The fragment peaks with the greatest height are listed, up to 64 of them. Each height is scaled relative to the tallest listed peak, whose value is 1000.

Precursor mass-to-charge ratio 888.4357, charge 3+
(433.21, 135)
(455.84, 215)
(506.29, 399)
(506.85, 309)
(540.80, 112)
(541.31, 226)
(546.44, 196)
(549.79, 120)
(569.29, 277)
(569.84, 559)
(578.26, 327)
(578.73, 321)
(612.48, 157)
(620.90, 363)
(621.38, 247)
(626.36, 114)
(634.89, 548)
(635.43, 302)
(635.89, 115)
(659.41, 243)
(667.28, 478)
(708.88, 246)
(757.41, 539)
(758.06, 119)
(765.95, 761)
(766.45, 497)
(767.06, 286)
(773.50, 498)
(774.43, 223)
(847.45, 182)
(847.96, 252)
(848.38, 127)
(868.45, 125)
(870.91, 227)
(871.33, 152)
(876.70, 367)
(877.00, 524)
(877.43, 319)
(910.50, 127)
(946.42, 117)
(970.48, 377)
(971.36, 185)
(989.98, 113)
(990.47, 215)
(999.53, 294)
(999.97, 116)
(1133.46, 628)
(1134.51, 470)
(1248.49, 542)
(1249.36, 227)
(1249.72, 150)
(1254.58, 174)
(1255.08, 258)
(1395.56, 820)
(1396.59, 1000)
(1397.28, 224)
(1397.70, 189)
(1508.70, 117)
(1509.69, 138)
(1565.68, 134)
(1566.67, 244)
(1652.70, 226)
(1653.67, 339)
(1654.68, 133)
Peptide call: [TMTpro]-QILNHTSGIFDYSTDEEFSR
Confidence: 99%
Modified residues: a TMTpro tag on the N-terminus
Theoretical neutral mass: 2662.2836 Da
Precursor error: +0.6 ppm
Bond coverage: 13 of 19
Source protein: D-alanyl-D-alanine carboxypeptidase (KY5_2768c, A0A291Q8D9)
Residues: 145-164
Taxon: Streptomyces formicae
Order taken from the database: S13-D15, E16-R20
Annotated peaks: 433.21 [b(1)]; 455.84 [b(5)^2]; 506.29 [b(6)^2]; 546.44 [b(2)]; 549.79 [b(7)^2]; 578.26 [b(8)^2]; 634.89 [b(9)^2]; 659.41 [b(3)]; 667.28 [y(5)]; 708.88 [b(10)^2]; 765.95 [b(11)^2]; 773.50 [b(4)]; 774.43 [b(4)+i]; 847.45 [b(12)^2]; 868.45 [y(15)-H2O^2]; 877.43 [y(15)^2]; 910.50 [b(5)]; 970.48 [y(8)]; 971.36 [y(8)+i]; 989.98 [b(15)-H2O^2]; 1133.46 [y(9)]; 1134.51 [y(9)+i]; 1248.49 [y(10)]; 1249.36 [y(10)+i]; 1395.56 [y(11)]; 1508.70 [y(12)]; 1565.68 [y(13)]; 1652.70 [y(14)]

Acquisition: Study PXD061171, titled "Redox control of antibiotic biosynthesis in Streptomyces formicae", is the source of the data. Sample from Streptomyces formicae. Experimental condition: material: whole-cell biomass; medium: SFM agar; time: 5 days growth. Peptides were generated by digestion with trypsin. The peptide ions were fragmented by CID; the mass spectrometer was Orbitrap Eclipse. Fragment m/z values are accurate only to about 0.5.